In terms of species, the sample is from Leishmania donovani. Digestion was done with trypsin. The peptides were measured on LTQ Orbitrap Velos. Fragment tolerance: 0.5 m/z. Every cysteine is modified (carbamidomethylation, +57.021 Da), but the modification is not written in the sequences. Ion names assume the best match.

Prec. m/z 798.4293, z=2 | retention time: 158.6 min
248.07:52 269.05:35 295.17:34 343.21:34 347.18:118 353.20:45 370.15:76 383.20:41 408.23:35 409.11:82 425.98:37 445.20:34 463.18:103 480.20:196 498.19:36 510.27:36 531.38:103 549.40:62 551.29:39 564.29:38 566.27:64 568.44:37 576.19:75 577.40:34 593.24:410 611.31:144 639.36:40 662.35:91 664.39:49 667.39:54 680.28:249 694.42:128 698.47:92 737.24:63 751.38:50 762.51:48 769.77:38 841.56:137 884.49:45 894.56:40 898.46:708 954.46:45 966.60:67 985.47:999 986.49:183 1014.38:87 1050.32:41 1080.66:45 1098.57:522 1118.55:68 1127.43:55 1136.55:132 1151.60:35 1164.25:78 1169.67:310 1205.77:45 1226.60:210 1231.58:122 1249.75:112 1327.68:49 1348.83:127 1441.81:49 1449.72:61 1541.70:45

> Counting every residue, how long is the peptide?
It contains 16 residues.

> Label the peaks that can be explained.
{"248.07": "y2", "347.18": "y3", "531.38": "y5", "694.42": "y6", "841.56": "y7", "898.46": "y8", "985.47": "y9", "1098.57": "y10", "1169.67": "y11", "1226.60": "y12", "1327.68": "y13", "664.39": "y13++", "1441.81": "y14", "269.05": "b3", "370.15": "b4", "498.19": "b6", "611.31": "b7", "698.47": "b8", "1136.55": "b12", "1249.75": "b13", "1348.83": "b14", "1449.72": "b15", "1080.66": "y10-H2O", "1151.60": "y11-H2O", "353.20": "b4-NH3", "409.11": "b5-H2O", "480.20": "b6-H2O", "593.24": "b7-H2O", "680.28": "b8-H2O", "737.24": "b9-H2O", "884.49": "b10-H2O", "1118.55": "b12-H2O", "1231.58": "b13-H2O", "986.49": "y9 isotope"}

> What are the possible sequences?
* GPNTGALSGFYAIVTK (prob. 99%)

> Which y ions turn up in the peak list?
y2, y3, y5, y6, y7, y8, y9, y10, y11, y12, y13 and y14.

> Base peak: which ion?
m/z 985.47: y9, the last 9 residues (SGFYAIVTK), charge 1+.

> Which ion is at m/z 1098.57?
m/z 1098.57 is y10: the last 10 residues (LSGFYAIVTK), charge 1+.

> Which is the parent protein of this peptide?
Eukaryotic translation initiation factor 3 subunit L (CGC21_12470, A0A3Q8IIN0), residues 185 to 200 (shared; other genes: 1).